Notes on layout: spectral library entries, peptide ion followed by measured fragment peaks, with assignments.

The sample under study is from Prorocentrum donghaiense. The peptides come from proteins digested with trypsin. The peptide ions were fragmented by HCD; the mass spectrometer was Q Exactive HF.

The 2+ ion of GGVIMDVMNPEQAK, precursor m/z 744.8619
(101.071, 91) Imm-Q
(102.055, 166) Imm-E
(104.053, 116) Imm-M
(110.072, 93)
(120.081, 168)
(129.102, 359) y1-18
(130.050, 71)
(130.086, 96) y1-17
(136.075, 217)
(147.112, 185) y1
(155.081, 72)
(157.096, 68) internal-GV
(159.092, 126)
(169.061, 83)
(169.097, 89)
(169.133, 101)
(175.119, 403)
(183.149, 58)
(185.165, 81)
(186.123, 135) a3
(187.071, 94)
(201.123, 71) y2-17
(205.099, 60)
(211.143, 58)
(214.118, 1000) b3
(215.139, 82)
(217.136, 176) internal-IM-28
(218.149, 122) y2
(227.102, 101) internal-PE
(241.081, 201)
(245.131, 61) internal-IM
(246.090, 86) internal-MN
(247.074, 96) internal-MD
(252.133, 100)
(259.092, 110)
(269.124, 138)
(298.104, 75)
(299.207, 236) a4
(317.163, 148)
(327.202, 226) b4
(328.199, 88) y3-18
(329.183, 109) y3-17
(345.158, 164) internal-VMN
(346.140, 91) internal-MDV
(346.207, 150) y3
(355.160, 223) internal-PEQ
(360.157, 131) internal-IMD
(365.221, 75)
(413.765, 93)
(426.196, 95) internal-PEQA
(460.180, 64)
(517.345, 434)
(555.271, 79) y5-17
(572.303, 773) y5
(686.347, 284) y6
(728.430, 82)
(817.387, 356) y7
(821.445, 84)
(824.487, 61)
(826.537, 63)
(916.451, 183) y8
(1031.478, 348) y9
(1162.521, 366) y10
(1275.597, 66) y11
Estimated probability: 0.99

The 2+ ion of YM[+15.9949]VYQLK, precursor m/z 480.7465
(101.071, 213) Imm-Q
(104.053, 334) Imm-M
(110.071, 318)
(120.081, 515)
(129.065, 80)
(129.102, 447) y1-18
(130.086, 199) y1-17
(136.075, 1000) Imm-Y
(143.117, 59)
(147.044, 66)
(147.112, 246) y1
(155.118, 80)
(157.133, 547)
(158.092, 64)
(159.076, 74)
(169.133, 58)
(171.058, 330)
(171.112, 66)
(171.149, 69)
(175.090, 95)
(175.118, 220)
(183.113, 65)
(183.149, 65)
(185.128, 221)
(185.164, 96)
(188.115, 64)
(197.128, 56)
(203.085, 78)
(203.121, 62)
(204.133, 62)
(217.097, 86)
(219.113, 151)
(228.134, 107)
(229.133, 93)
(230.081, 533)
(233.127, 108)
(239.113, 90)
(245.094, 63)
(247.107, 133) b2-64
(259.139, 59)
(260.197, 106) y2
(261.123, 906)
(290.116, 127)
(292.128, 93)
(301.189, 67)
(311.105, 118) b2
(329.163, 71)
(335.183, 159)
(358.210, 96)
(364.167, 117)
(371.229, 58) y3-17
(391.197, 146) internal-VYQ
(392.161, 270) b3-18
(410.172, 59) b3
(432.254, 75)
(518.239, 89)
(551.319, 144) y4
(631.319, 153)
(642.393, 283)
(650.387, 191) y5
(733.422, 90) y6-64
(743.437, 107)
(797.410, 62) y6
(880.498, 88)
Estimated probability: 0.98

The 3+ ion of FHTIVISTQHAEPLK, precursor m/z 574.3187
(101.071, 131) Imm-Q
(110.071, 788) Imm-H
(120.081, 224) Imm-F
(129.102, 425) y1-18
(130.086, 377) y1-17
(136.076, 55)
(147.113, 468) y1
(166.047, 26)
(166.060, 255)
(183.149, 52) internal-PL-28
(185.131, 26)
(185.164, 241) internal-IV-28
(187.144, 409) internal-TI-28
(195.598, 28)
(209.104, 37) internal-HA
(211.143, 48) internal-PL
(212.118, 148)
(212.141, 27)
(213.159, 58) internal-IV
(215.138, 325) internal-TI
(227.102, 30) internal-EP
(239.113, 65) internal-HT
(257.139, 273) a2
(260.195, 33) y2
(268.108, 310)
(283.082, 31)
(285.134, 1000) b2
(304.386, 67)
(314.207, 138) internal-TIV
(315.201, 40)
(338.145, 58) internal-HAE
(357.250, 289) y3
(368.172, 46) b3-18
(386.181, 118) b3
(410.407, 34)
(432.328, 31)
(557.330, 58) y5
(580.323, 31) b5-18
(654.281, 62)
(694.387, 118) y6
(829.500, 29)
(831.469, 29)
(832.464, 40)
(934.356, 45)
(1010.522, 219) y9
(1123.590, 46)
(1222.668, 35) y11
Estimated probability: 0.99

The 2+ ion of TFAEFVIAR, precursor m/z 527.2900
(101.071, 92)
(102.055, 27) Imm-E
(119.862, 22)
(120.081, 532) Imm-F
(126.883, 17)
(136.076, 27)
(143.118, 25)
(157.133, 25)
(158.094, 25) y1-17
(159.091, 23)
(175.119, 134) y1
(176.106, 35)
(177.102, 35)
(178.119, 19)
(183.149, 27)
(187.088, 25)
(198.126, 25)
(201.087, 35) internal-AE
(219.113, 27) internal-FA
(221.128, 1000) a2
(221.151, 43)
(246.155, 78) y2
(249.123, 264) b2
(304.390, 84)
(320.159, 31) b3
(348.154, 35) internal-FAE
(359.238, 41) y3
(458.306, 40) y4
(605.378, 216) y5
(651.127, 25)
(711.517, 23)
(734.416, 188) y6
(805.456, 556) y7
(805.623, 30)
(940.061, 20)
Estimated probability: 0.99